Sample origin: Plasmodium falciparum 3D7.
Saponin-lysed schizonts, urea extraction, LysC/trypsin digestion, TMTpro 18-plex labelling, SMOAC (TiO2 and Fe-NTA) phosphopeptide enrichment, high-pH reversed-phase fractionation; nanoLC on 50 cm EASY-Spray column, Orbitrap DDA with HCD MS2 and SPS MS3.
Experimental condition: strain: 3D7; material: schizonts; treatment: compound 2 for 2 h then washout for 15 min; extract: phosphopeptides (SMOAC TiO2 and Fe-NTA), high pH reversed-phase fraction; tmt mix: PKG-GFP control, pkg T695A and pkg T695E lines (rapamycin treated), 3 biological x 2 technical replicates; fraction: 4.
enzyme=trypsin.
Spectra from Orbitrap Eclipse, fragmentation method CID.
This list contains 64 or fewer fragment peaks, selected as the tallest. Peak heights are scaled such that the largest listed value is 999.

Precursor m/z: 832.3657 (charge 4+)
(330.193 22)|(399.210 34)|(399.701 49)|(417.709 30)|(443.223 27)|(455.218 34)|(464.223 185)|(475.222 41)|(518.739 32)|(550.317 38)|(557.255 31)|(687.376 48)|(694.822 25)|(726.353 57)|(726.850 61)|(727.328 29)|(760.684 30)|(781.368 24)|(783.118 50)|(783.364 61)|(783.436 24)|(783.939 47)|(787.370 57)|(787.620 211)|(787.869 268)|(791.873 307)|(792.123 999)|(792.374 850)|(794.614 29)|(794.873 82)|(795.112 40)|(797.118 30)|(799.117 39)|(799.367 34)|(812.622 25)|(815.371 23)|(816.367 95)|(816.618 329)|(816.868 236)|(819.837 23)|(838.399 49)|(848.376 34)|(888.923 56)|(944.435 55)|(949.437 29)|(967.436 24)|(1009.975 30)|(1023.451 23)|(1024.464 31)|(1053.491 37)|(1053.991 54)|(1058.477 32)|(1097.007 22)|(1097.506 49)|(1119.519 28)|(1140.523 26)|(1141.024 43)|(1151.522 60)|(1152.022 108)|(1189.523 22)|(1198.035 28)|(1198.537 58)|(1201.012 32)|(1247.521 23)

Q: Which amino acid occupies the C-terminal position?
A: Arginine (R).

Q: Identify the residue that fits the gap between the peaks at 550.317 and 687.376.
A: A difference of 137.059 is observed; it matches histidine (H), residue mass 137.059.

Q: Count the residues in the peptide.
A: Length: 28 residues.

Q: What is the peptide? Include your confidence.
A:
#1 (+304.21)-GTSHM(+15.99)DSSSNQTSHGVIS(+79.97)ADEGRGEHSR	0.98

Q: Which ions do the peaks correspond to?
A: 399.210 = y3+ | 399.701 = y7++ | 464.223 = y8++ | 557.255 = y10++ | 550.317 = b3+ | 687.376 = b4+ | 417.709 = b5++ | 949.437 = b6+ | 475.222 = b6++ | 518.739 = b7++ | 967.436 = b16++ | 781.368 = y7-NH3+ | 455.218 = y8-H2O++ | 1024.464 = y9-H2O+ | 726.353 = y14-H3PO4++ | 838.399 = y16-H3PO4++ | 888.923 = y17-H3PO4++ | 1009.975 = y19-H3PO4++ | 1053.491 = y20-H3PO4++ | 1097.007 = y21-H3PO4++ | 1140.523 = y22-H3PO4++ | 1198.035 = y23-H3PO4++ | 1151.522 = b20-H3PO4++ | 816.367 = parent-CH4SO++++ | 726.850 = y14-H3PO4++ M+1 | 816.618 = parent-CH4SO++++ M+1 | 816.868 = parent-CH4SO++++ M+2 | 1053.991 = y20-H3PO4++ M+1 | 1097.506 = y21-H3PO4++ M+1 | 1141.024 = y22-H3PO4++ M+1 | 1152.022 = b20-H3PO4++ M+1 | 1198.537 = y23-H3PO4++ M+1